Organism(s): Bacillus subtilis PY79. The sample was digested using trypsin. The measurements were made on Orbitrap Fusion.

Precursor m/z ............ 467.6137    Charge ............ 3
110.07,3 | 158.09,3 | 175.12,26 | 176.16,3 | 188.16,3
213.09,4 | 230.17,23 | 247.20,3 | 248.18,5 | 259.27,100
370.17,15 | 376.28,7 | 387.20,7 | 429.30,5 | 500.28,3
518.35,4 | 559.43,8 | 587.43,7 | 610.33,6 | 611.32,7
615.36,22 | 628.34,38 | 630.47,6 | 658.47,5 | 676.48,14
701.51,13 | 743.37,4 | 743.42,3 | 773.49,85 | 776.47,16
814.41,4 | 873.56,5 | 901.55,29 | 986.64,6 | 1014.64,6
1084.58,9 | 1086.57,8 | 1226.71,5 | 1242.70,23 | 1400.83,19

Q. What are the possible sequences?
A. (tmt)-K(tmt)AN(deam)QLPDR
Certainty: 0.99
Competing matches: none found

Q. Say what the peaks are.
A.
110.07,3 [none] | 158.09,3 [y1-NH3] | 175.12,26 [y1] | 176.16,3 [none] | 188.16,3 [none]
213.09,4 [int(PD)] | 230.17,23 [tag ion] | 247.20,3 [none] | 248.18,5 [none] | 259.27,100 [none]
370.17,15 [y3-NH3] | 376.28,7 [none] | 387.20,7 [y3] | 429.30,5 [none] | 500.28,3 [y4]
518.35,4 [none] | 559.43,8 [a1] | 587.43,7 [b1] | 610.33,6 [y5-H2O] | 611.32,7 [y5-NH3]
615.36,22 [none] | 628.34,38 [y5] | 630.47,6 [a2] | 658.47,5 [b2] | 676.48,14 [none]
701.51,13 [none] | 743.37,4 [y6] | 743.42,3 [none] | 773.49,85 [b3] | 776.47,16 [none]
814.41,4 [y7] | 873.56,5 [a4] | 901.55,29 [b4] | 986.64,6 [a5] | 1014.64,6 [b5]
1084.58,9 [none] | 1086.57,8 [none] | 1226.71,5 [b7] | 1242.70,23 [none] | 1400.83,19 [precursor]

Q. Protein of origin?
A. Oligopeptidase PepF (pepF, O31605), residues 67 to 74.